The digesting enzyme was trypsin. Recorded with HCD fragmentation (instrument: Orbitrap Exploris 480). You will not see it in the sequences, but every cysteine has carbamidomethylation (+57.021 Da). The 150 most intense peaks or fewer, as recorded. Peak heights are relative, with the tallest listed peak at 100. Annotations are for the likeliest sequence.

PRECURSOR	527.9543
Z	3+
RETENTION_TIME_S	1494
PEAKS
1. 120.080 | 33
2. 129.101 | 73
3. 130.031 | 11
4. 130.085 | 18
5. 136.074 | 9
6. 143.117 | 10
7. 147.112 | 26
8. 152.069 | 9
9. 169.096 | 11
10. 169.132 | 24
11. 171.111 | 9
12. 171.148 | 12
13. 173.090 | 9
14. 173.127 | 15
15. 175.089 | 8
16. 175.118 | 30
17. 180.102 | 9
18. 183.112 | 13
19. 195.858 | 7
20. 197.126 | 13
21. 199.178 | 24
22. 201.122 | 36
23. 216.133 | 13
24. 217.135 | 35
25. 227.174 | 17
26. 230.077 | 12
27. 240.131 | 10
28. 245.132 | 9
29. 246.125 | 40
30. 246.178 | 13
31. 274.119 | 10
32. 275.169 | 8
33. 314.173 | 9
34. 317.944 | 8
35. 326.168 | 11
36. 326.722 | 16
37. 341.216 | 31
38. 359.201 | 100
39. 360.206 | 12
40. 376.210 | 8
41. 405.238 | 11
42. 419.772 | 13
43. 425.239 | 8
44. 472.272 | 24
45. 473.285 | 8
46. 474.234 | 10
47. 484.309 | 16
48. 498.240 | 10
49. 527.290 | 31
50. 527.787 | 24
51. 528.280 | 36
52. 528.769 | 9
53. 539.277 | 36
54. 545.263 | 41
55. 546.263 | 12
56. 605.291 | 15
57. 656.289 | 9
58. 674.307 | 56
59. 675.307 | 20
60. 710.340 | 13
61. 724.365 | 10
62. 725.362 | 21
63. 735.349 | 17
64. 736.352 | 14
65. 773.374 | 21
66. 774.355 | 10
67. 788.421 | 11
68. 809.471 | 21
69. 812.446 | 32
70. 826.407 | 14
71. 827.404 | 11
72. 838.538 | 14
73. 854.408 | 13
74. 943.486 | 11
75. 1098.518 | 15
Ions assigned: 175.118 = y1 | 359.201 = y3 | 180.102 = y3²⁺ | 545.263 = y5 | 674.307 = y6 | 773.374 = y7 | 227.174 = b2 | 484.309 = b4 | 809.471 = b7 | 405.238 = b7²⁺ | 656.289 = y6-H2O | 605.291 = y11-H2O²⁺ | 169.132 = b3-H2O²⁺ | 199.178 = a2 | 326.168 = int(EPV) | 425.239 = int(PVEV) | 360.206 = y3+i | 546.263 = y5+i | 675.307 = y6+i
ID: ILKEPVEVEADPSR - 99%
Mods: none
Calculated mass: 1580.8410 Da
Matched intensity: 32%
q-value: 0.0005
Observed mass: 1580.841 Da
Residues the ladder does not order: K3-E4, P5-E7, A10-D11, P12-S13